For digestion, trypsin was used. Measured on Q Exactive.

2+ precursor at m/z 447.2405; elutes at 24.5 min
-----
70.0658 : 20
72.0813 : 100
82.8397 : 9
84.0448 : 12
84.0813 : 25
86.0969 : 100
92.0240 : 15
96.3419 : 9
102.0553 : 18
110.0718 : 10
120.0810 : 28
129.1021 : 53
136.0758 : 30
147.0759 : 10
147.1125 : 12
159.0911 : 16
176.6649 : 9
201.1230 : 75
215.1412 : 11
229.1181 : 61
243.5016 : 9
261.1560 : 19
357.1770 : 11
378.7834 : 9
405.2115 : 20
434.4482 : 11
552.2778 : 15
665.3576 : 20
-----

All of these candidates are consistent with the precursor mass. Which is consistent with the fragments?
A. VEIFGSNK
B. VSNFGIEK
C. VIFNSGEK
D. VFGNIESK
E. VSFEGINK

A: VEIFGSNK. Counting the matched b and y ions gives 6 for A, 1 for B, 1 for C, 1 for D and 2 for E.

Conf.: 99%
Identified fragments: 72.0813 immonium V; 84.0448 immonium E-H2O; 84.0813 immonium K-NH3; 86.0969 immonium L/I; 102.0553 immonium E; 120.0810 immonium F; 129.1021 y1-H2O; 147.1125 y1; 201.1230 a2; 229.1181 b2; 261.1560 y2; 405.2115 y4; 552.2778 y5; 665.3576 y6